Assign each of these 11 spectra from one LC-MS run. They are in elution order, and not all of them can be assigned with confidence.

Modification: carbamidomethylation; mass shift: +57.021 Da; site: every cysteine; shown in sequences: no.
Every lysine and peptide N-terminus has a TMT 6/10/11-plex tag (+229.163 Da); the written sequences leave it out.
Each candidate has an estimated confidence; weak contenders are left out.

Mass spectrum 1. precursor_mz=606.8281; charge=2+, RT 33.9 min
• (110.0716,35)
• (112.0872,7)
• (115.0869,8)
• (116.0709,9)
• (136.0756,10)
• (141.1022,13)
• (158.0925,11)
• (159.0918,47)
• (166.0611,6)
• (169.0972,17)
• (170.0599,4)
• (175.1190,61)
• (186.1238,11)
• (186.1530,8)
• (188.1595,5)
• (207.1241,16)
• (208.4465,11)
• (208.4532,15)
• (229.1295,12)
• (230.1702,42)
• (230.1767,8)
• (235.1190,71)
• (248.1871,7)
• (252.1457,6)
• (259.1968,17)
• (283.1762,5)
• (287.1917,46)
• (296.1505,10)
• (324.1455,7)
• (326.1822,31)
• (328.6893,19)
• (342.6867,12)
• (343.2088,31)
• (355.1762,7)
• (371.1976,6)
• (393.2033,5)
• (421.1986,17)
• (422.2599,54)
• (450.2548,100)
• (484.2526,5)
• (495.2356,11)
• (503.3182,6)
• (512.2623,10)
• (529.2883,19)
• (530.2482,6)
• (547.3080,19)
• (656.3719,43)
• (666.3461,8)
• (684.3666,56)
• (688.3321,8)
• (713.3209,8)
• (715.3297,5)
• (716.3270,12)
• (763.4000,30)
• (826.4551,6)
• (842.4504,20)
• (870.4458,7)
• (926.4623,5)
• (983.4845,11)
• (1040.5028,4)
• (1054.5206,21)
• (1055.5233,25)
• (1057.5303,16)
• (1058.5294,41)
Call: GYPHWPAR (high)
Mass error: +1.1 ppm
Identified fragments:
110.0716,imm H
112.0872,imm R-NH3
136.0756,imm Y
141.1022,int. PA-CO
158.0925,y1-NH3
159.0918,imm W
169.0972,int. PA
175.1190,y1
207.1241,int. PH-CO
229.1295,y2-NH3
230.1702,whole tag
235.1190,int. PH
259.1968,a1
287.1917,b1
296.1505,int. HW-CO
324.1455,int. HW
326.1822,y3-NH3
342.6867,b4++
343.2088,y3
355.1762,int. WPA
421.1986,int. PHW
422.2599,a2
450.2548,b2
484.2526,b6++
512.2623,y4-NH3
529.2883,y4
547.3080,b3
656.3719,a4
666.3461,y5
684.3666,b4
763.4000,y6
842.4504,a5
870.4458,b5
926.4623,y7

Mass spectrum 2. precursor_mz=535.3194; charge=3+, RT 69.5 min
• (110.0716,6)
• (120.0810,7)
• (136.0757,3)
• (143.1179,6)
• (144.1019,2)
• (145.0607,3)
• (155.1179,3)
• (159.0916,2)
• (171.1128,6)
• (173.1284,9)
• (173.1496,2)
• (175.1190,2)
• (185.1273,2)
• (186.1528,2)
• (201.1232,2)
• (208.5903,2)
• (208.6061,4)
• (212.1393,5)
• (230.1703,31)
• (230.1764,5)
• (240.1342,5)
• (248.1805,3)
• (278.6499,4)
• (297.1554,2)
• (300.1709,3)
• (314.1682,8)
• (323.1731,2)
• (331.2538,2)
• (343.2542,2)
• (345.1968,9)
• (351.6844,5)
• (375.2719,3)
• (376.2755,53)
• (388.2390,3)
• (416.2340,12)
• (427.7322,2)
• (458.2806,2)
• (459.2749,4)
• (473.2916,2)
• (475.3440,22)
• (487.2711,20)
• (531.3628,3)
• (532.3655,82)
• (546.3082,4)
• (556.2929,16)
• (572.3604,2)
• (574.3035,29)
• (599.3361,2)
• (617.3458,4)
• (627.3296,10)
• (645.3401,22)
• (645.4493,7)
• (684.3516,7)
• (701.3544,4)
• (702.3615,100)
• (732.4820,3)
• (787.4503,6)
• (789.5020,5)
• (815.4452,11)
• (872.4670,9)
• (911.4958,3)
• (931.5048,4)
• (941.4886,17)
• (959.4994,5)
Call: DAASAGLGSIGVK (high)
Mass error: +1.1 ppm
Identified fragments:
143.1179,int. GL-CO
145.0607,int. GS
171.1128,int. GL
173.1284,int. SI-CO
201.1232,int. SI
230.1703,whole tag
345.1968,b1
376.2755,y1
388.2390,a2
416.2340,b2
459.2749,a3
475.3440,y2
487.2711,b3
532.3655,y3
546.3082,a4
556.2929,b4-H2O
574.3035,b4
617.3458,a5
627.3296,b5-H2O
645.3401,b5
645.4493,y4
684.3516,b6-H2O
702.3615,b6
732.4820,y5
787.4503,a7
789.5020,y6
815.4452,b7
872.4670,b8
931.5048,a9
941.4886,b9-H2O
959.4994,b9

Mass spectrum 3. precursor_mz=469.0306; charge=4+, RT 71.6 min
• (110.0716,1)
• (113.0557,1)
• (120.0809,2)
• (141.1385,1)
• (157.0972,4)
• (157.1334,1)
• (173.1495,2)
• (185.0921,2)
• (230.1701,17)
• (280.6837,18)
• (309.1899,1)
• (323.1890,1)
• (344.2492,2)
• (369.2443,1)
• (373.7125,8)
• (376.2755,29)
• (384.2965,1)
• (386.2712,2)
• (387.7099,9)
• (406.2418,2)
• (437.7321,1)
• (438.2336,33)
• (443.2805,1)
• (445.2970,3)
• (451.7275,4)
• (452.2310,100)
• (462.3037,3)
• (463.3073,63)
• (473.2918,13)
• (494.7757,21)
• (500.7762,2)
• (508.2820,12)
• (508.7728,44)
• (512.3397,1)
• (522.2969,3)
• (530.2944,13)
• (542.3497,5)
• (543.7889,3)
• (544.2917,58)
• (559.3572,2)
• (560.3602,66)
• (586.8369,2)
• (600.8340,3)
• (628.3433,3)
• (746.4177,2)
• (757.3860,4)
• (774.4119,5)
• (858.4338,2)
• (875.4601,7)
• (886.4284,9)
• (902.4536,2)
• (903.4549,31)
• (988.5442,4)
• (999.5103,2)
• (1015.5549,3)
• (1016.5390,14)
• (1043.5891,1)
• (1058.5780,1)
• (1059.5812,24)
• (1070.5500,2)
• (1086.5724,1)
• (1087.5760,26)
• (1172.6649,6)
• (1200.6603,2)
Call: RVCEEIAIIPSK (high)
Mass error: +1.3 ppm
Identified fragments:
157.0972,int. PS-CO
185.0921,int. PS
230.1701,whole tag
280.6837,y3++
323.1890,b3++
376.2755,y1
386.2712,b1
387.7099,b4++
445.2970,y2-H2O
452.2310,b5++
463.3073,y2
508.7728,b6++
542.3497,y3-H2O
544.2917,b7++
560.3602,y3
600.8340,b8++
628.3433,b3-NH3
746.4177,a4
757.3860,b4-NH3
774.4119,b4
875.4601,a5
886.4284,b5-NH3
903.4549,b5
988.5442,a6
999.5103,b6-NH3
1016.5390,b6
1059.5812,a7
1070.5500,b7-NH3
1087.5760,b7
1172.6649,a8
1200.6603,b8

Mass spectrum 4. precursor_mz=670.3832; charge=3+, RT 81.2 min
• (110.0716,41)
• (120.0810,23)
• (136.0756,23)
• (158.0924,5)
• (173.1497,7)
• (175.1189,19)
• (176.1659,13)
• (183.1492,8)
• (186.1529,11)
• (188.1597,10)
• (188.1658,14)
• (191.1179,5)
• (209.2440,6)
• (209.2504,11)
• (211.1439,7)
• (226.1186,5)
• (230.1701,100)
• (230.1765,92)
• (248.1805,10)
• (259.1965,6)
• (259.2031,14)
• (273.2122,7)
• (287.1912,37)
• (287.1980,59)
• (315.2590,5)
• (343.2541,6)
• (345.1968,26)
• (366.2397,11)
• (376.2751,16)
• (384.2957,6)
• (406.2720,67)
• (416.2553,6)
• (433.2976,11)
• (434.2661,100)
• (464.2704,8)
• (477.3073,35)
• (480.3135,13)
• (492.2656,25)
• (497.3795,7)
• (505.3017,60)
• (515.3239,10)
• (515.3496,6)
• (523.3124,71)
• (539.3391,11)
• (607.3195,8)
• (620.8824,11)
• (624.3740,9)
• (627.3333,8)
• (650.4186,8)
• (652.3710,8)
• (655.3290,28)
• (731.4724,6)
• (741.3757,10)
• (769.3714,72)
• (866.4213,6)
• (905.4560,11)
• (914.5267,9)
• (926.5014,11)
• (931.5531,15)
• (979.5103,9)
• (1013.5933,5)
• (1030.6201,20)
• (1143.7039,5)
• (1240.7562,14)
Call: DFYNPLVAEAQKR (high)
Mass error: +6.5 ppm
Identified fragments:
120.0810,imm F
136.0756,imm Y
158.0924,y1-NH3
175.1189,y1
230.1701,whole tag
345.1968,b1
366.2397,y4++
464.2704,a2
492.2656,b2
515.3496,y2-NH3
620.8824,y9++
627.3333,a3
655.3290,b3
731.4724,y4
741.3757,a4
769.3714,b4
866.4213,b5
914.5267,y6-NH3
931.5531,y6
979.5103,b6
1013.5933,y7-NH3
1030.6201,y7
1143.7039,y8
1240.7562,y9

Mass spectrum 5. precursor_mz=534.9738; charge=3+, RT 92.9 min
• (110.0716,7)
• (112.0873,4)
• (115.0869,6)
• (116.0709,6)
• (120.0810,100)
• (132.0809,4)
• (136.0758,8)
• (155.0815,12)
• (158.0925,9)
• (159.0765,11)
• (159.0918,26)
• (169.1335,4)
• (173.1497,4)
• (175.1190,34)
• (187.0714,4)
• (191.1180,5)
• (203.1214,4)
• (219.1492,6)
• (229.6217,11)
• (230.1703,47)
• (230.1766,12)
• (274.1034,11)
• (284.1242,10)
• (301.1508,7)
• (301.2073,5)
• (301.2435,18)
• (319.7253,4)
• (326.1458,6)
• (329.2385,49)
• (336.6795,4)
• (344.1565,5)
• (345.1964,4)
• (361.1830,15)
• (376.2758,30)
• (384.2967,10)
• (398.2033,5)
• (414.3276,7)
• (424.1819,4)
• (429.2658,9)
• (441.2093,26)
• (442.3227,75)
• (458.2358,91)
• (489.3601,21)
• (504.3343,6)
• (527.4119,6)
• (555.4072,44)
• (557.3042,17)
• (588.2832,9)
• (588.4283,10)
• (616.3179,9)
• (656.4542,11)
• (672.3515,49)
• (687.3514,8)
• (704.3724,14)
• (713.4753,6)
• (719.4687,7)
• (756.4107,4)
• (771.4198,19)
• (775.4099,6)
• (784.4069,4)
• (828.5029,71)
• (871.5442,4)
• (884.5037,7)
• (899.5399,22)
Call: VIITGDAFVPGER (high)
Mass error: +1.0 ppm
Identified fragments:
112.0873,imm R-NH3
120.0810,imm F
155.0815,int. PG
158.0925,y1-NH3
159.0765,int. TG
175.1190,y1
187.0714,int. DA
229.6217,y4++
230.1703,whole tag
274.1034,int. TGD
284.1242,int. PGE
301.2435,a1
329.2385,b1
344.1565,y3-NH3
361.1830,y3
414.3276,a2
441.2093,y4-NH3
442.3227,b2
458.2358,y4
527.4119,a3
555.4072,b3
557.3042,y5
656.4542,b4
687.3514,y6-NH3
704.3724,y6
713.4753,b5
775.4099,y7
828.5029,b6
871.5442,a7
899.5399,b7
Apparently also in the isolation window: AQQDVIMVLK [z=3] - y1 376.2758, b2 429.2658, y2 489.3601, y3 588.4283, b4 672.3515, y4 719.4687, b5 771.4198, b6 884.5037

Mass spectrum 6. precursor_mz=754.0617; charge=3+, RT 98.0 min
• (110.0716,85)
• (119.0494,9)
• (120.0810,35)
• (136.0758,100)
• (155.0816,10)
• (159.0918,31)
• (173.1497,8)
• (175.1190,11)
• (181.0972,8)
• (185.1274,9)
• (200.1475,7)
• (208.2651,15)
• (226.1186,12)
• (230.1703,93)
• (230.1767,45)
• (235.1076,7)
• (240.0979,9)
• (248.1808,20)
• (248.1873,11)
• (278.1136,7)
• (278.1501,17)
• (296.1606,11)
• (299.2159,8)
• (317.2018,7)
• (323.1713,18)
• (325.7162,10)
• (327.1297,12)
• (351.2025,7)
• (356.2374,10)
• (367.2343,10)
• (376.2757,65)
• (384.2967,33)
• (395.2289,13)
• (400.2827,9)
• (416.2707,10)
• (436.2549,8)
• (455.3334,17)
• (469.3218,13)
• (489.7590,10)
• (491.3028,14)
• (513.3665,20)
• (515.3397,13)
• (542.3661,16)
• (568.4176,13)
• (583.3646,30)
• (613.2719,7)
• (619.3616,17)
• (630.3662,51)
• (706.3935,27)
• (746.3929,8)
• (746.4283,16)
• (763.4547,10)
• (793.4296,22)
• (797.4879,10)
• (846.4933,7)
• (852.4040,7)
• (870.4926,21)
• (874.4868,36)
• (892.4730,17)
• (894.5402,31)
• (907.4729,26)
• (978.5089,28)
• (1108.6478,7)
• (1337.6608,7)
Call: SVVDYNAYAGVWSQDK (high)
Mass error: +2.4 ppm
Identified fragments:
136.0758,imm Y
159.0918,imm W
230.1703,whole tag
317.2018,b1
376.2757,y1
416.2707,b2
491.3028,y2
515.3397,b3
619.3616,y3
630.3662,b4
706.3935,y4
793.4296,b5
892.4730,y5
907.4729,b6
978.5089,b7

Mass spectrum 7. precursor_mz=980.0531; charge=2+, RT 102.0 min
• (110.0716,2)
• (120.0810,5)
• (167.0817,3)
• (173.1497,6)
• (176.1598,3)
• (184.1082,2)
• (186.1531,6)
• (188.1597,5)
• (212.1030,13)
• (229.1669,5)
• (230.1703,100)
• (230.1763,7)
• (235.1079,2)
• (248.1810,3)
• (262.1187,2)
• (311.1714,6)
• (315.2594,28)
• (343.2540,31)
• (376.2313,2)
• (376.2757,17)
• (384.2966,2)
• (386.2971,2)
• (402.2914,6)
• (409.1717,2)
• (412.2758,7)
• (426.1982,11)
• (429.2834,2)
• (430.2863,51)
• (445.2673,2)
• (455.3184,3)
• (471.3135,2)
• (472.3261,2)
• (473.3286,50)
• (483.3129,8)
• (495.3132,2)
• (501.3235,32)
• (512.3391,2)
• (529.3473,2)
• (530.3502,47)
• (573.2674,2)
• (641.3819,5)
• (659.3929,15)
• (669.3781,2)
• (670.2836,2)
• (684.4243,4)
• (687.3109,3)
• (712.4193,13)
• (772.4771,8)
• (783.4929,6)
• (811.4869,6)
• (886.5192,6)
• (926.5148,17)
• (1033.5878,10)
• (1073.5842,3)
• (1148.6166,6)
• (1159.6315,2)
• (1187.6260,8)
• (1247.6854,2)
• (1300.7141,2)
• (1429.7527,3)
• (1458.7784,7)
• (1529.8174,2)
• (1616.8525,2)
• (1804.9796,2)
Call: ISAPNVDFNLEGPK (high)
Mass error: +1.9 ppm
Identified fragments:
120.0810,imm F
184.1082,int. PN-CO
212.1030,int. PN
230.1703,whole tag
262.1187,int. FN
311.1714,int. PNV
315.2594,a1
343.2540,b1
376.2757,y1
402.2914,a2
412.2758,b2-H2O
426.1982,int. PNVD
430.2863,b2
455.3184,y2-H2O
473.3286,y2
483.3129,b3-H2O
501.3235,b3
512.3391,y3-H2O
530.3502,y3
573.2674,int. PNVDF
641.3819,y4-H2O
659.3929,y4
684.4243,a5
687.3109,int. PNVDFN
712.4193,b5
772.4771,y5
783.4929,a6
811.4869,b6
886.5192,y6
926.5148,b7
1033.5878,y7
1073.5842,b8
1148.6166,y8
1159.6315,a9
1187.6260,b9
1247.6854,y9
1300.7141,b10
1429.7527,b11
1458.7784,y11
1529.8174,y12
1616.8525,y13

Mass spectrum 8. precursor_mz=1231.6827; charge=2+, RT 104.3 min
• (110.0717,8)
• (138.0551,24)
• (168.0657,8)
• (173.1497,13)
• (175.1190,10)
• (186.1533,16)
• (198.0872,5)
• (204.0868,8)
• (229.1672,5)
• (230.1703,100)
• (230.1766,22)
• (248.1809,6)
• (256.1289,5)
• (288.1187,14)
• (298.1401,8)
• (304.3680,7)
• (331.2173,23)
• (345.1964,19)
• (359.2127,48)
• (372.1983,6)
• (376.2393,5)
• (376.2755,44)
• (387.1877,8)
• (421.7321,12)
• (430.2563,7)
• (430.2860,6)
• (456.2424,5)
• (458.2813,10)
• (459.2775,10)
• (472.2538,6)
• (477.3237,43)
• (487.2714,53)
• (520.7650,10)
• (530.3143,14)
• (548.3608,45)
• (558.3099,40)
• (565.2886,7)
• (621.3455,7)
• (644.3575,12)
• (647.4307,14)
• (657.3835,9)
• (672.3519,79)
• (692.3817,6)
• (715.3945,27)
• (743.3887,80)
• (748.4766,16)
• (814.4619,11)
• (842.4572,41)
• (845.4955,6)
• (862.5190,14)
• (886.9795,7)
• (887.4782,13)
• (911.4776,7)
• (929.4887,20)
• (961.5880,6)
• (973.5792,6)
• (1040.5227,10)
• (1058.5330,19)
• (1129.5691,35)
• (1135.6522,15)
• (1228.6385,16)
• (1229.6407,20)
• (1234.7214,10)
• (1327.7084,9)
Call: EQANAVSEAVVSSVNTVATK (high)
Mass error: +3.2 ppm
Identified fragments:
230.1703,whole tag
288.1187,int. SEA
331.2173,a1
359.2127,b1
376.2755,y1
387.1877,int. AVSE
459.2775,a2
477.3237,y2
487.2714,b2
530.3143,a3
548.3608,y3
558.3099,b3
644.3575,a4
647.4307,y4
672.3519,b4
715.3945,a5
743.3887,b5
748.4766,y5
814.4619,a6
842.4572,b6
845.4955,y6-NH3
862.5190,y6
911.4776,b7-H2O
929.4887,b7
961.5880,y7
1040.5227,b8-H2O
1058.5330,b8
1129.5691,b9
1135.6522,y9
1228.6385,b10
1229.6407,b10 iso1
1234.7214,y10
1327.7084,b11

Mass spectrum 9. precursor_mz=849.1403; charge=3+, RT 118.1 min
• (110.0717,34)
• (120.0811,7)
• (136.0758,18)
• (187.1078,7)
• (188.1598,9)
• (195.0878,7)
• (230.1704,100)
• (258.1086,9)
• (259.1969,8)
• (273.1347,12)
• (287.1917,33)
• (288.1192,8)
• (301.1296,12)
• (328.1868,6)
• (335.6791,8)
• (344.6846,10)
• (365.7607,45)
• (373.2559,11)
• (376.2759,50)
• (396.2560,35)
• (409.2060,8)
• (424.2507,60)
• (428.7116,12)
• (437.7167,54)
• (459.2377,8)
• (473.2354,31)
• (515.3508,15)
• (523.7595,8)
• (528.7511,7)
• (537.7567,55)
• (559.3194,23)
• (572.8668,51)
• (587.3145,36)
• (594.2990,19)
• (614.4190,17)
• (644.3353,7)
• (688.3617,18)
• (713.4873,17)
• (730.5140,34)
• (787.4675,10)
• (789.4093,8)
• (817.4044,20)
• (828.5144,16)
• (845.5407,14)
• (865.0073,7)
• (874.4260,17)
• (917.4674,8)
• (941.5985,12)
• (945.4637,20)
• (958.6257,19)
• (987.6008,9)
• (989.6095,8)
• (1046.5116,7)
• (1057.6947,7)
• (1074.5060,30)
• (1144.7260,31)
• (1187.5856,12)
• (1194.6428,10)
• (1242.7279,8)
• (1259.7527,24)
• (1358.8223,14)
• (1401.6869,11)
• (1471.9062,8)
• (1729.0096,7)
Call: GHYTEGAELVDSVLDVVRK (high)
Mass error: +1.5 ppm
Identified fragments:
110.0717,imm H
136.0758,imm Y
187.1078,int. SV
230.1704,whole tag
258.1086,int. EGA
259.1969,a1
273.1347,int. HY-CO
287.1917,b1
288.1192,int. TEG
301.1296,int. HY
328.1868,int. LVD
335.6791,b4-H2O++
344.6846,b4++
365.7607,y4++
376.2759,y1
396.2560,a2
409.2060,b5++
424.2507,b2
428.7116,b6-H2O++
437.7167,b6++
473.2354,b7++
515.3508,y2-NH3
528.7511,b8-H2O++
537.7567,b8++
559.3194,a3
572.8668,y8++
587.3145,b3
594.2990,b9++
614.4190,y3-NH3
688.3617,b4
713.4873,y4-NH3
730.5140,y4
789.4093,a5
817.4044,b5
828.5144,y5-NH3
845.5407,y5
865.0073,y14++
874.4260,b6
917.4674,a7
941.5985,y6-NH3
945.4637,b7
958.6257,y6
1046.5116,a8
1057.6947,y7
1074.5060,b8
1144.7260,y8
1187.5856,b9
1242.7279,y9-NH3
1259.7527,y9
1358.8223,y10
1401.6869,b11
1471.9062,y11
1729.0096,y14

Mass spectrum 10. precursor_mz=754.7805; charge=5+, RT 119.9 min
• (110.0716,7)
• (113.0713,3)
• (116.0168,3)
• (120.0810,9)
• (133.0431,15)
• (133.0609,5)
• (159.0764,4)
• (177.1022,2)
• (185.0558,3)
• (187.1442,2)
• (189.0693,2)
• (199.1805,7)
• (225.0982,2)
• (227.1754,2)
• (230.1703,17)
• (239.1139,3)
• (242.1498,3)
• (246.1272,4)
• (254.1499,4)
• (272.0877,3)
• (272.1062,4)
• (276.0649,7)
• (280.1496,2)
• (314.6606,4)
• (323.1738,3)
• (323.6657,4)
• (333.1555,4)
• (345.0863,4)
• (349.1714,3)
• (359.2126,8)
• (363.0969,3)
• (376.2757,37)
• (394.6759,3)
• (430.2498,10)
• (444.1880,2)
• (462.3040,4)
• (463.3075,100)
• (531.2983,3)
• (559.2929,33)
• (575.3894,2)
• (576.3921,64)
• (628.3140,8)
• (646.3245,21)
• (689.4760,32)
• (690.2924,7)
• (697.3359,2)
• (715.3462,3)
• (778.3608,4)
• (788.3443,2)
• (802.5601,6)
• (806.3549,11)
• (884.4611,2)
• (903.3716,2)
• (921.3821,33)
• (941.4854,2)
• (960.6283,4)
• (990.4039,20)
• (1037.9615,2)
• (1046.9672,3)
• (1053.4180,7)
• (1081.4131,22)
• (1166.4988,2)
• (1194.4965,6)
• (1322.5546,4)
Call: EAESCDCLQGFQLTHSLGGGTGSGMGTLLISK (medium); EAESCDCLQGFQLTHSLGGGTGSGMGTLLLSK (very low)
Identified fragments, assuming the first:
110.0716,imm H
120.0810,imm F
133.0431,imm C(cam)
159.0764,int. GT
189.0693,int. GM
199.1805,int. LL-CO
225.0982,int. HS
227.1754,int. LL
230.1703,whole tag
239.1139,int. TH
242.1498,int. LQ
276.0649,int. CD
333.1555,int. QGF
345.0863,int. SCD-H2O
359.2126,b1
363.0969,int. SCD
376.2757,y1
430.2498,b2
463.3075,y2
531.2983,a3
559.2929,b3
576.3921,y3
628.3140,b4-H2O
646.3245,b4
689.4760,y4
778.3608,a5
788.3443,b5-H2O
802.5601,y5
806.3549,b5
903.3716,b6-H2O
921.3821,b6
960.6283,y7
1037.9615,b16-H2O++
1046.9672,b16++
1053.4180,a7
1081.4131,b7
1166.4988,a8
1194.4965,b8
1322.5546,b9

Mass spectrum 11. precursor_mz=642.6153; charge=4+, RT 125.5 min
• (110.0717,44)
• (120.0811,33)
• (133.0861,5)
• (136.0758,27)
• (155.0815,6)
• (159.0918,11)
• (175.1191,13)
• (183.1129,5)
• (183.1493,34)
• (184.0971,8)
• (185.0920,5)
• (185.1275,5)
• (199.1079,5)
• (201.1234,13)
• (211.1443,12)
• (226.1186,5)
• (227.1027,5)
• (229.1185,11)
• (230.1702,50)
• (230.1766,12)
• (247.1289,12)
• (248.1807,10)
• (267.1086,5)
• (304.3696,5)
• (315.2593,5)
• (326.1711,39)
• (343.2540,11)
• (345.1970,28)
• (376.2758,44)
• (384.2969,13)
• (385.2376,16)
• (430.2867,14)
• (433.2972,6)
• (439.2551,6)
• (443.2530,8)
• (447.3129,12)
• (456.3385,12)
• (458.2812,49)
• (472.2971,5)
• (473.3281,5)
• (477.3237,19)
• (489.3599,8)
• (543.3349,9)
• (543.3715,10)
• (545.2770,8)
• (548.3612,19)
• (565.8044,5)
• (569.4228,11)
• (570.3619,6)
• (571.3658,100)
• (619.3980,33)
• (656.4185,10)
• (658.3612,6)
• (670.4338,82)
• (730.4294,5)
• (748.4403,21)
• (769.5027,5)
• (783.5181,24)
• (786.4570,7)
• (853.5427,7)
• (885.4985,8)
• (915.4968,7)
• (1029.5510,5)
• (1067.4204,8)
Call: DILVLPLDLTDTGSHEAATK (high)
Mass error: +2.4 ppm
Identified fragments:
110.0717,imm H
183.1493,int. LP-CO
201.1234,int. LD-CO
211.1443,int. LP
229.1185,int. LD
230.1702,whole tag
267.1086,int. HE
326.1711,int. PLD
345.1970,b1
376.2758,y1
430.2867,a2
439.2551,int. LPLD
443.2530,y6++
458.2812,b2
477.3237,y2
543.3715,a3
548.3612,y3
565.8044,y9++
571.3658,b3
619.3980,y4
670.4338,b4
730.4294,y5-H2O
748.4403,y5
783.5181,b5
885.4985,y6
1029.5510,y8

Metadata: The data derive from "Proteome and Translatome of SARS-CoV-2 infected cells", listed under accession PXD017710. The sample originates from Homo sapiens. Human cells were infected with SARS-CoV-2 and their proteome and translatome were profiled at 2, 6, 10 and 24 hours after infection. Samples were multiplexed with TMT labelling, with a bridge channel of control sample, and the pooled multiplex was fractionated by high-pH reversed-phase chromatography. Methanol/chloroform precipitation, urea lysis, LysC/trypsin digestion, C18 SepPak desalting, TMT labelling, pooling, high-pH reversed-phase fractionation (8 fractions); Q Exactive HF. Recorded for this sample: run type: fraction series; material: cells; fraction: 5. The peptides come from proteins digested with trypsin. MS/MS on Q Exactive HF, fragmentation by HCD.